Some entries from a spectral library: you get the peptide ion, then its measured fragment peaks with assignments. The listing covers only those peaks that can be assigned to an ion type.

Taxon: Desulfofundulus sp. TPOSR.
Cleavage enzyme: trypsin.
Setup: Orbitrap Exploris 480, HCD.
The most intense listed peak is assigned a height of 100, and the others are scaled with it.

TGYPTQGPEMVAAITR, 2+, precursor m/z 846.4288
[101.072, 6] <Q immonium>
[136.076, 56] <Y immonium>
[159.077, 3] <b2>
[171.113, 10] <int VA>
[175.120, 5] <y1>
[181.098, 7] <int PT-18>
[199.108, 11] <int PT>
[212.103, 2] <int TQ-18>
[230.115, 4] <int TQ>
[261.125, 2] <int YP>
[276.168, 10] <y2>
[287.137, 2] <int TQG>
[309.157, 18] <int PTQ-18>
[322.140, 11] <b3>
[327.168, 21] <int PTQ>
[384.190, 8] <int PTQG>
[389.251, 6] <y3>
[419.194, 2] <b4>
[460.290, 10] <y4>
[494.266, 3] <y9^2>
[502.232, 4] <b5-18>
[520.249, 2] <b5>
[531.326, 22] <y5>
[577.806, 10] <y11-18^2>
[586.810, 6] <y11^2>
[610.284, 2] <int PTQGPE>
[620.307, 5] <a6>
[628.820, 2] <y12-17^2>
[630.284, 4] <b6-18>
[630.397, 14] <y6>
[637.333, 5] <y12^2>
[648.304, 6] <b6>
[676.857, 6] <y13-18^2>
[677.350, 19] <y13-17^2>
[685.861, 82] <y13^2>
[686.362, 85] <y13^2+i>
[705.326, 3] <b7>
[758.886, 2] <y14-17^2>
[759.391, 2] <y14-17^2+i>
[761.437, 11] <y7>
[767.393, 13] <y14^2>
[767.896, 16] <y14^2+i>
[837.925, 2] <p-17^2>
[890.484, 2] <y8>
[987.532, 51] <y9>
[1044.555, 100] <y10>
[1154.608, 3] <y11-18>
[1155.592, 10] <y11-17>
[1172.614, 23] <y11>
[1273.658, 17] <y12>
[1370.723, 24] <y13>
Confidence: almost certain

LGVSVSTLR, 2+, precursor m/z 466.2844
[143.118, 8] <a2>
[159.114, 4] <int VS-28>
[169.097, 2] <int VS-18>
[171.113, 18] <b2>
[175.120, 12] <y1>
[187.108, 7] <int VS>
[187.145, 2] <int TL-28>
[215.139, 2] <int TL>
[244.130, 3] <int GVS>
[270.181, 4] <b3>
[271.180, 3] <y2-17>
[288.202, 2] <y2>
[339.203, 7] <b4-18>
[357.217, 3] <b4>
[389.250, 3] <y3>
[457.277, 2] <p-18^2>
[459.257, 2] <y4-17>
[476.284, 34] <y4>
[575.354, 27] <y5>
[644.375, 4] <y6-18>
[662.385, 100] <y6>
[761.454, 19] <y7>
[818.476, 56] <y8>
Confidence: almost certain

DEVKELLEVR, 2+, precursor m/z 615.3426
[102.056, 7] <E immonium>
[158.093, 6] <y1-17>
[175.120, 44] <y1>
[217.082, 36] <a2>
[245.078, 100] <b2>
[257.163, 5] <y2-17>
[274.188, 66] <y2>
[357.216, 8] <int EVK>
[403.234, 19] <y3>
[493.308, 57] <y8^2>
[516.316, 35] <y4>
[548.823, 21] <y9-18^2>
[557.826, 14] <y9^2>
[601.285, 22] <b5>
[606.343, 15] <p-18^2>
[606.835, 22] <p-17^2>
[611.390, 94] <y5-18>
[629.401, 63] <y5>
[714.368, 10] <b6>
[827.454, 9] <b7>
[956.492, 8] <b8>
[985.607, 31] <y8>
Confidence: almost certain